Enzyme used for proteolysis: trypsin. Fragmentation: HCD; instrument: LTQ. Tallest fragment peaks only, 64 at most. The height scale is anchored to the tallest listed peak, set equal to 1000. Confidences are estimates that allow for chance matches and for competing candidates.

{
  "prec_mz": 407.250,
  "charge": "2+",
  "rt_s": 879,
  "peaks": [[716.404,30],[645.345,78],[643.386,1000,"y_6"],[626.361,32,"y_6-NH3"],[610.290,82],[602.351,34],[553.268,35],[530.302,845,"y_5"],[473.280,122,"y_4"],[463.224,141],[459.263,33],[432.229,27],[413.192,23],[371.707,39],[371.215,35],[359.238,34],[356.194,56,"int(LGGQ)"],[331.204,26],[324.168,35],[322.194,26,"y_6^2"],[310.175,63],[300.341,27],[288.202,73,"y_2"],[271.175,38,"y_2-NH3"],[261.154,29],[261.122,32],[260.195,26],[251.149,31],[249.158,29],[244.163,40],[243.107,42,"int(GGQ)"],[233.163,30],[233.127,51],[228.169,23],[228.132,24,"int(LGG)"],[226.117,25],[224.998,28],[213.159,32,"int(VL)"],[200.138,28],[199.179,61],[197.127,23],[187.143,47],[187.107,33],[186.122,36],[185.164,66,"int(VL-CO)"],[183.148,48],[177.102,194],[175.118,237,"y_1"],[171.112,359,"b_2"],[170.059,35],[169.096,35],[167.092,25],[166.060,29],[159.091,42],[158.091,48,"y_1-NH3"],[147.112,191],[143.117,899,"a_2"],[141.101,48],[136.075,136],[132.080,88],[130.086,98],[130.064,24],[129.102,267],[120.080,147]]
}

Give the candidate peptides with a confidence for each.
* AVLGGQIR, good, 95%

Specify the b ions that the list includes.
b2.

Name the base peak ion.
Peak at m/z 643.386, assigned y_6: the last 6 residues (LGGQIR), charge 1+.

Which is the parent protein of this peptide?
Long chain acyl-CoA synthetase 9, chloroplastic (LACS9, Q9CAP8), residues 411 to 418; number of other genes with the same peptide: 1.